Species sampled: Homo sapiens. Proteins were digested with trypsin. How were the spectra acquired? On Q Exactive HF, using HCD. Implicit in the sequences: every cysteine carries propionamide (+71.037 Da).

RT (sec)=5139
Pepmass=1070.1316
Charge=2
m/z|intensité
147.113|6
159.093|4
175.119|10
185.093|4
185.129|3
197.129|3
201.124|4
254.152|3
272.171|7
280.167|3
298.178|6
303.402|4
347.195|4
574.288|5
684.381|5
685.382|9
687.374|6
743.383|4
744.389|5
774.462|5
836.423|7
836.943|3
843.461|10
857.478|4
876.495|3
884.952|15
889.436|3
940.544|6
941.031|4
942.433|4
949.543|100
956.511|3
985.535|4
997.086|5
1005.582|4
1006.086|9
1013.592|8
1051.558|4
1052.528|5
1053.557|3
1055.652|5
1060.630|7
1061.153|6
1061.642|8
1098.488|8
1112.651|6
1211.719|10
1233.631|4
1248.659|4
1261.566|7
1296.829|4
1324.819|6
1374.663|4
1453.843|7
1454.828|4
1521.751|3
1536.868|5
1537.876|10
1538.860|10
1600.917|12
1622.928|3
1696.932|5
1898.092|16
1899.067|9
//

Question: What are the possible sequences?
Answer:
1. KIPSLFEIVVR[Methyl]PTGQLAEK [0.85]

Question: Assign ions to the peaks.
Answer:
949.543 → y17^2
1898.092 → y17
1600.917 → y14
1211.719 → y11
843.461 → y8
1006.086 → y18^2
1013.592 → y9
1061.642 → prec-NH3^2
1453.843 → y13
1324.819 → y12
940.544 → y17-H2O^2
687.374 → PSLFEI internal
298.178 → IPS internal
147.113 → y1
1112.651 → y10
997.086 → b18^2
574.288 → PSLFE internal
201.124 → SL internal
941.031 → y17-NH3^2
185.093 → PS internal
1296.829 → b11
347.195 → y3
185.129 → LA internal
280.167 → IPS-H2O internal

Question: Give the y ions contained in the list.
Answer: y1, y3, y8, y9, y10, y11, y12, y13, y14, y17 and y18.

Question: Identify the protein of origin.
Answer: Zinc finger CCCH domain-containing protein 4 (ZC3H4, Q9UPT8), residues 579 to 597.

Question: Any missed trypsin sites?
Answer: Total missed: 1 (after K1).